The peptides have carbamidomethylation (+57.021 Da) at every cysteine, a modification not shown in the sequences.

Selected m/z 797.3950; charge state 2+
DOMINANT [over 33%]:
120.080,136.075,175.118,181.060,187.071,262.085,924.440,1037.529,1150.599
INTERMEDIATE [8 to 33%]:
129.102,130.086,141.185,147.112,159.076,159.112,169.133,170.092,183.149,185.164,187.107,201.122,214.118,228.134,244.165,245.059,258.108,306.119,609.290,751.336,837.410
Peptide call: GEAGELISLDDYVGR, probability 0.99
PTMs: none
Calculated monoisotopic mass: 1592.7682 Da
Matched intensity: 49%
Cleavages seen: 8 of 14
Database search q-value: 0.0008
Protein: Histidine kinase/HSP90-like ATPase domain-containing protein (PANT1444_LOCUS3970, A0A7S0E610)
Residues: 465-479
Explained peaks:
  136.075 imm Y
  159.076 a2+
  175.118 y1+
  187.071 b2+
  201.122 int(IS)
  258.108 b3+
  609.290 y5+
  837.410 y7+
  924.440 y8+
  1037.529 y9+
  1150.599 y10+

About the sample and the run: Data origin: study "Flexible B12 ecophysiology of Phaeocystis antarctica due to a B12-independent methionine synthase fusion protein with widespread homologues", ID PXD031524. The specimen is from Phaeocystis antarctica. Digest: trypsin. Acquisition was done on Q Exactive.